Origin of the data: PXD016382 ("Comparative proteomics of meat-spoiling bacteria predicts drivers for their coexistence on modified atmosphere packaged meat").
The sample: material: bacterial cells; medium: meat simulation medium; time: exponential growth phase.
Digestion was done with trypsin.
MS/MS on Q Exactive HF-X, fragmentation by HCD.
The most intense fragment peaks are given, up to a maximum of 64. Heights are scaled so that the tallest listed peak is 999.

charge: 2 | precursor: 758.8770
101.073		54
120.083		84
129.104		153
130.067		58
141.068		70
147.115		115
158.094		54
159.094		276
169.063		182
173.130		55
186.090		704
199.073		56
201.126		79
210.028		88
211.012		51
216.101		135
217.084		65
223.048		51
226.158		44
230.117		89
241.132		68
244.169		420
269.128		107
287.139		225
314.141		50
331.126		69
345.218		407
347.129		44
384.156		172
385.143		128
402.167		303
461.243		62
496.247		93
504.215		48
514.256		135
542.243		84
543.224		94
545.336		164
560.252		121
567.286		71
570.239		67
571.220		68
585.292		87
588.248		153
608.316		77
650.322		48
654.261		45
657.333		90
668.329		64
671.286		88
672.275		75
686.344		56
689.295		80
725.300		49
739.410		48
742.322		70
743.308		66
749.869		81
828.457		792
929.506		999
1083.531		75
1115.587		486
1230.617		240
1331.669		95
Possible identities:
1. ANTDWTAPDTVTPK (confident)
PTMs: none; Formula: C66H101N17O24; Mass error: +12.5 ppm; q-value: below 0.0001; From protein: Penicillin-binding protein (KII88_04440, A0AB35FZD1); Residues the ladder does not order: A1-N2, A7-D9, T10-V11
Explained peaks:
- y1-H2O, 129.104
- y1, 147.115
- a2, 158.094
- imm W, 159.094
- b2-NH3, 169.063
- internal-TV-CO, 173.130
- b2, 186.090
- internal-TD-H2O, 199.073
- internal-TV, 201.126
- internal-NT, 216.101
- internal-TD, 217.084
- y2-H2O, 226.158
- y2, 244.169
- b3-H2O, 269.128
- b3, 287.139
- internal-PDT, 314.141
- internal-NTD, 331.126
- y3, 345.218
- b4-H2O, 384.156
- b4-NH3, 385.143
- b4, 402.167
- internal-TDWT, 504.215
- internal-PDTVT, 514.256
- y5, 545.336
- a5, 560.252
- b5-H2O, 570.239
- b5-NH3, 571.220
- b5, 588.248
- y12-H2O++, 657.333
- b6-H2O, 671.286
- b6-NH3, 672.275
- b6, 689.295
- y7-H2O, 739.410
- b7-H2O, 742.322
- b7-NH3, 743.308
- parent-H2O++, 749.869
- y8, 828.457
- y9, 929.506
- y10, 1115.587
- y11, 1230.617
- y12, 1331.669